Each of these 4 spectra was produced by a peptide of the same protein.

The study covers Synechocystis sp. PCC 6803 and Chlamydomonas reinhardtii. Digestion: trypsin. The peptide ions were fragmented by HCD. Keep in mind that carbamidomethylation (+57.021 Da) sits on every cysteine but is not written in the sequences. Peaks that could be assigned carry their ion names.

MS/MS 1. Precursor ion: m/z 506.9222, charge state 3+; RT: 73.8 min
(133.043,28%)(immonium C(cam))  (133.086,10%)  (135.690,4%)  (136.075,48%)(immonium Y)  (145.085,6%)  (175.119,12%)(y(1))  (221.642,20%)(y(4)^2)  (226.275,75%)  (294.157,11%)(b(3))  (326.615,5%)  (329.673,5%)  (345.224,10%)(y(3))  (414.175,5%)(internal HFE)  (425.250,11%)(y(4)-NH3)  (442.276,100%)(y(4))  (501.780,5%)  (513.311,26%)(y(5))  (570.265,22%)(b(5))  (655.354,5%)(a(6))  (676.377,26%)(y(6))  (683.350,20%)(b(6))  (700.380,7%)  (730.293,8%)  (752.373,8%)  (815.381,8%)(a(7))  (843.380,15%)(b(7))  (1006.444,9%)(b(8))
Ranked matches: {"GVHFEICYAPGLR": 0.99}

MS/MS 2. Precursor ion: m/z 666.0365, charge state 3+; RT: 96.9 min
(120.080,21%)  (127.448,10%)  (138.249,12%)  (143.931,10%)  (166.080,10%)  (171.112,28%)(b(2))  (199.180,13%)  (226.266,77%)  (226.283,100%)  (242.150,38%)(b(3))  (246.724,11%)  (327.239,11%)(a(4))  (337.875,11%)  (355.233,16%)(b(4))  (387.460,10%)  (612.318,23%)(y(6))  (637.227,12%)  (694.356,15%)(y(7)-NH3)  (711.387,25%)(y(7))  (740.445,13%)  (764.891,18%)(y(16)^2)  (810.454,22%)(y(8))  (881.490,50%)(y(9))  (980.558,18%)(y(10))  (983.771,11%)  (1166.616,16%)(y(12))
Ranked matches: {"VAALLAAGYDAVAVVHTAAGR": 0.99}

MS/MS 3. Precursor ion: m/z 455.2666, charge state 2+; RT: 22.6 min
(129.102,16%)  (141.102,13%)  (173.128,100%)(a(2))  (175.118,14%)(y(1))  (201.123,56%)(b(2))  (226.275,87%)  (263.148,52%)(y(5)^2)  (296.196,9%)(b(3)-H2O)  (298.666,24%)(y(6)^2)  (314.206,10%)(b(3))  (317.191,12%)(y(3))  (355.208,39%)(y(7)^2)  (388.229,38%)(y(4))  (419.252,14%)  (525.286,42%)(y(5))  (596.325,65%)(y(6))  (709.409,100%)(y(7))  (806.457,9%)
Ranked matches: {"TVLAHAAAR": 0.99}

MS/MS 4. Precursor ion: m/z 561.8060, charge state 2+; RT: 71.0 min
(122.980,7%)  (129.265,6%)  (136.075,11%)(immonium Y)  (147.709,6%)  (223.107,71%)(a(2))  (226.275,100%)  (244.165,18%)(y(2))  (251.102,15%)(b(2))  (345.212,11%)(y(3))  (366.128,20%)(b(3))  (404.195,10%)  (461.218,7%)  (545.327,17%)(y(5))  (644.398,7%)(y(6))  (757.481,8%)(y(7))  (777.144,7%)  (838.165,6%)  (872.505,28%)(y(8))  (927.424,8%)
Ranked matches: {"SYDLVSITPK": 0.99}

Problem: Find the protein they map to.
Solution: Uncharacterized protein (CHLRE_02g088050v5, A0A2K3E136, Chlamydomonas reinhardtii).

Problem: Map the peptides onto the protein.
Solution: VAALLAAGYDAVAVVHTAAGR (21-41), SYDLVSITPK (144-153), GVHFEICYAPGLR (194-206), TVLAHAAAR (272-280).

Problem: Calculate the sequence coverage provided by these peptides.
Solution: Coverage by residue: 53 of 352 (15%).